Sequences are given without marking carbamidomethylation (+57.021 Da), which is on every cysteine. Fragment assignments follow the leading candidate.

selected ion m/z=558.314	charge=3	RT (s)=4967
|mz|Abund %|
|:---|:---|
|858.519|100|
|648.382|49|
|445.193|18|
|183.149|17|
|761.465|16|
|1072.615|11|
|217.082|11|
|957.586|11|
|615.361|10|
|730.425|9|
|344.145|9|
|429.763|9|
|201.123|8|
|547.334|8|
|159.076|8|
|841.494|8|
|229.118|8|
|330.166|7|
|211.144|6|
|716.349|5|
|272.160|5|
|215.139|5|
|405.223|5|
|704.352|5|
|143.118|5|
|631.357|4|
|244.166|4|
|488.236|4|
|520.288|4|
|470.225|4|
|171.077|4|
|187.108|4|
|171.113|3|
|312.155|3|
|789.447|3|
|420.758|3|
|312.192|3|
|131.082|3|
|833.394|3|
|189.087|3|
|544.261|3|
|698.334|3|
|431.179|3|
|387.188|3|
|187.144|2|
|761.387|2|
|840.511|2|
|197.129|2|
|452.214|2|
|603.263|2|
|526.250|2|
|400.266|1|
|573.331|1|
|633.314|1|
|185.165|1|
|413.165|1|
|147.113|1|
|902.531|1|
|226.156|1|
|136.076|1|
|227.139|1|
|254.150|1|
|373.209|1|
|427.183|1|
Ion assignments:
* 147.113 = y(1)
* 244.166 = y(2)
* 400.266 = y(3)
* 547.334 = y(4)
* 648.382 = y(5)
* 761.465 = y(6)
* 858.519 = y(7)
* 429.763 = y(7)²⁺
* 957.586 = y(8)
* 1072.615 = y(9)
* 159.076 = b(2)
* 272.160 = b(3)
* 373.209 = b(4)
* 488.236 = b(5)
* 716.349 = b(7)
* 226.156 = y(2)-H2O
* 227.139 = y(2)-NH3
* 631.357 = y(5)-NH3
* 840.511 = y(7)-H2O
* 841.494 = y(7)-NH3
* 420.758 = y(7)-H2O²⁺
* 254.150 = b(3)-H2O
* 470.225 = b(5)-H2O
* 698.334 = b(7)-H2O
* 131.082 = a(2)
* 143.118 = GI-CO internal
* 171.113 = GI internal
* 183.149 = PI-CO internal
* 187.144 = IT-CO internal
* 189.087 = TD-CO internal
* 197.129 = VP internal
* 201.123 = DI-CO internal
* 211.144 = PI internal
* 215.139 = IT internal
* 217.082 = TD internal
* 229.118 = DI internal
* 312.155 = DVP internal
* 312.192 = PIT internal
* 330.166 = ITD internal
* 344.145 = DID internal
* 387.188 = GITD internal
* 405.223 = TFR internal
* 445.193 = TDID internal
* 615.361 = PITFR internal
Matches:
1. TGITDIDVPITFRPK: almost certain
Calculated monoisotopic mass: 1671.9196 Da | Explained intensity: 88% | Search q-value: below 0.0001 | Source protein: Desiccation protectant protein Lea14 isogeny (KK1_047339, A0A151QP34) | Position in protein: 241-255 | Species: Cajanus cajan

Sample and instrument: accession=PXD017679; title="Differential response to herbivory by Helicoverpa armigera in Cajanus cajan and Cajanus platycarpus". Biological source: Cajanus cajan. Leaf protein extraction, FASP digestion with trypsin, C18 stage-tip cleanup, LC-MS/MS on Q Exactive HF. The sample: material: leaf. Protease: trypsin. The experiment used Q Exactive HF as its mass spectrometer.